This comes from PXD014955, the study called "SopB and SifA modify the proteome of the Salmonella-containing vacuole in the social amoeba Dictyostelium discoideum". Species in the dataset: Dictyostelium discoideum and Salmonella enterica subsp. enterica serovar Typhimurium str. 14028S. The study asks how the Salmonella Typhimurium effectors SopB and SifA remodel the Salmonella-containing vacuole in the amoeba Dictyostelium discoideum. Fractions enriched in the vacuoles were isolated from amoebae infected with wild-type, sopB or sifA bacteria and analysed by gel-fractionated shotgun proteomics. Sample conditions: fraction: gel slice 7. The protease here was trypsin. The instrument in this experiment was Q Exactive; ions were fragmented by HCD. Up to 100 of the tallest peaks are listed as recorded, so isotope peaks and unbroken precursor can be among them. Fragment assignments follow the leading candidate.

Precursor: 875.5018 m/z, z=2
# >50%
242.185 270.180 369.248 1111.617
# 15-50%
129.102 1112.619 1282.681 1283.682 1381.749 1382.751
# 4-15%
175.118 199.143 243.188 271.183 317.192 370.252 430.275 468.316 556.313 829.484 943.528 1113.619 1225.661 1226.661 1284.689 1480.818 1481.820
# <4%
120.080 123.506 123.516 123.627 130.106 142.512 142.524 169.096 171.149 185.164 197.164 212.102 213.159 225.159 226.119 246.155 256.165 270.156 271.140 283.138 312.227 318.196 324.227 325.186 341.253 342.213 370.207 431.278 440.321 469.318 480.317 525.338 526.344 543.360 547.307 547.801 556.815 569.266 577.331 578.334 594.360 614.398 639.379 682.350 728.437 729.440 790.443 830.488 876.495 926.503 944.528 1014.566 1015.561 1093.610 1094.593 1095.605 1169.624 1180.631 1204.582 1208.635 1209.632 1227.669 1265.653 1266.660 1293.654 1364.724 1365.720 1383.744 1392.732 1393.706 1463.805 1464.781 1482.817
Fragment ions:
| m/z | ion |
|---|---|
| 129.102 | a1 |
| 130.106 | a1 iso1 |
| 169.096 | internal-PA |
| 171.149 | internal-VV-CO |
| 175.118 | y1 |
| 185.164 | internal-LV-CO |
| 199.143 | internal-VV |
| 212.102 | internal-NP |
| 213.159 | internal-LV |
| 242.185 | a2 |
| 243.188 | a2 iso1 |
| 246.155 | y2 |
| 256.165 | internal-VVG |
| 270.180 | b2 |
| 271.140 | internal-VGN |
| 271.183 | b2 iso1 |
| 283.138 | internal-NPA |
| 312.227 | internal-LVV |
| 317.192 | y3 |
| 318.196 | y3 iso1 |
| 341.253 | a3 |
| 369.248 | b3 |
| 370.207 | internal-VVGN |
| 370.252 | b3 iso1 |
| 430.275 | y4 |
| 431.278 | y4 iso1 |
| 440.321 | a4 |
| 468.316 | b4 |
| 469.318 | b4 iso1 |
| 525.338 | b5 |
| 526.344 | b5 iso1 |
| 543.360 | y5 |
| 547.307 | y11-H2O^2+ |
| 547.801 | y11-NH3^2+ |
| 556.313 | y11^2+ |
| 556.815 | y11^2+ iso1 |
| 569.266 | internal-PANTNA |
| 614.398 | y6 |
| 639.379 | b6 |
| 728.437 | y7 |
| 729.440 | y7 iso1 |
| 790.443 | b8-NH3 |
| 829.484 | y8 |
| 830.488 | y8 iso1 |
| 926.503 | y9-NH3 |
| 943.528 | y9 |
| 944.528 | y9 iso1 |
| 1014.566 | y10 |
| 1015.561 | y10 iso1 |
| 1093.610 | y11-H2O |
| 1094.593 | y11-NH3 |
| 1095.605 | y11-NH3 iso1 |
| 1111.617 | y11 |
| 1112.619 | y11 iso1 |
| 1113.619 | y11 iso2 |
| 1208.635 | y12-NH3 |
| 1209.632 | y12-NH3 iso1 |
| 1225.661 | y12 |
| 1226.661 | y12 iso1 |
| 1227.669 | y12 iso2 |
| 1265.653 | y13-NH3 |
| 1266.660 | y13-NH3 iso1 |
| 1282.681 | y13 |
| 1283.682 | y13 iso1 |
| 1284.689 | y13 iso2 |
| 1364.724 | y14-NH3 |
| 1365.720 | y14-NH3 iso1 |
| 1381.749 | y14 |
| 1382.751 | y14 iso1 |
| 1383.744 | y14 iso2 |
| 1480.818 | y15 |
| 1481.820 | y15 iso1 |
| 1482.817 | y15 iso2 |
Match: [+57.0215]-VLVVGNPANTNALIAAR - medium
Neutral mass: 1748.989 Da